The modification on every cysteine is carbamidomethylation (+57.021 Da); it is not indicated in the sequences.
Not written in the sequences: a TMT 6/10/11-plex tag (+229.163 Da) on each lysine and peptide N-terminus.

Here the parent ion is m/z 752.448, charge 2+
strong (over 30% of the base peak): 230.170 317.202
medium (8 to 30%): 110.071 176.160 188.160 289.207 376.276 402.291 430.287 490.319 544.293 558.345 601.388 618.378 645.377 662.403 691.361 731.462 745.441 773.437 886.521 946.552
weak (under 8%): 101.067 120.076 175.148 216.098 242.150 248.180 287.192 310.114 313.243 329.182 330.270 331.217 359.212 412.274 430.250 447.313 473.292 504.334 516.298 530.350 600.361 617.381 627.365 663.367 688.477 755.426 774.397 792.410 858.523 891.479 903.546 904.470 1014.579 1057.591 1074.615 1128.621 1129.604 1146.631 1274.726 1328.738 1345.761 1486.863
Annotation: 376.28 -> y1 +K | 490.32 -> y2 +N | 618.38 -> y3 +Q | 731.46 -> y4 +L | 946.55 -> y6 +SQ | 1074.62 -> y7 +Q | 317.20 -> b1 +S | 430.29 -> b2 +L | 558.35 -> b3 +Q | 645.38 -> b4 +S | 773.44 -> b5 +Q | 886.52 -> b6 +L | 1014.58 -> b7 +Q | 1128.62 -> b8 +N | 473.29 -> y2-NH3 | 1057.59 -> y7-NH3 | 412.27 -> b2-H2O | 627.37 -> b4-H2O | 755.43 -> b5-H2O | 289.21 -> a1 | 402.29 -> a2 | 530.35 -> a3 | 617.38 -> a4 | 745.44 -> a5 | 858.52 -> a6 | 216.10 -> int QS | 242.15 -> int LQ | 329.18 -> int LQS | 230.17 -> cleaved tag
Ranking:
1. SLQSQLQNK, 99%
Molecular formula: C59[13C]8H116N16[15N]2O20; Calculated monoisotopic mass: 1502.8822 Da; Backbone bonds with an ion: 8 of 8; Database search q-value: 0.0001; Source protein: Golgin subfamily B member 1 (GOLGB1, Q14789); Precursor neutral mass: 1502.881 Da; Residues whose order the peaks leave open: none

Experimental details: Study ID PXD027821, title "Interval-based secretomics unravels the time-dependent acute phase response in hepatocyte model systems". Source species: Homo sapiens. Secretomes dried, processed by SP3, digested with trypsin/LysC, TMT-labelled, pooled, high-pH reversed-phase fractionated into 8 fractions; nanoLC C18 50 cm, DDA on Q Exactive Plus or Orbitrap Fusion Lumos. Experimental condition: material: secretome (cell culture supernatant). Protein cleavage by trypsin.